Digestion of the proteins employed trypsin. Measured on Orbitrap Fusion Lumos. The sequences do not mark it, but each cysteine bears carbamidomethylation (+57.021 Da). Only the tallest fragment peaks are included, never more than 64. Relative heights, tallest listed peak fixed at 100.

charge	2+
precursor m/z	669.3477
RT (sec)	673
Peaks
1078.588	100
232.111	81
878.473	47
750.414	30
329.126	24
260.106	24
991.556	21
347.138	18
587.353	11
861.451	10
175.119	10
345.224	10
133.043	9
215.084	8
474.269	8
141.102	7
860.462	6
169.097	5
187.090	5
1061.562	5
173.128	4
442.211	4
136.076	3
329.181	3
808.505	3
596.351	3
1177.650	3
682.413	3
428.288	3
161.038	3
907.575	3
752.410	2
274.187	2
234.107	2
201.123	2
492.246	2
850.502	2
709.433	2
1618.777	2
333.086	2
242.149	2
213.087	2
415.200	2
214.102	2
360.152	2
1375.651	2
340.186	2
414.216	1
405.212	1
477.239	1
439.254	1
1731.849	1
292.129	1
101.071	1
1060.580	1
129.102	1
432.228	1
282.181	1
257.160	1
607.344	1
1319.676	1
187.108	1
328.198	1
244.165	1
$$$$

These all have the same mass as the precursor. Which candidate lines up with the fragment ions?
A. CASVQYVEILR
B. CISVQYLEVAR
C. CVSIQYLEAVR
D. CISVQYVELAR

Option C: CVSIQYLEAVR.

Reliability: 0.99
Ions assigned:
1078.588	y9
232.111	a2
878.473	y7
750.414	y6
329.126	b3-H2O
260.106	b2
991.556	y8
347.138	b3
587.353	y5
861.451	y7-NH3
175.119	y1
345.224	y3
133.043	a1
474.269	y4
860.462	y7-H2O
169.097	VS-H2O internal
1061.562	y9-NH3
173.128	SI-CO internal
442.211	b4-H2O
136.076	immonium Y
329.181	SIQ internal
1177.650	y10
274.187	y2
201.123	SI internal
492.246	SIQY internal
242.149	IQ internal
405.212	IQY internal
292.129	QY internal
101.071	immonium Q
1060.580	y9-H2O
257.160	y2-NH3
187.108	VS internal
328.198	y3-NH3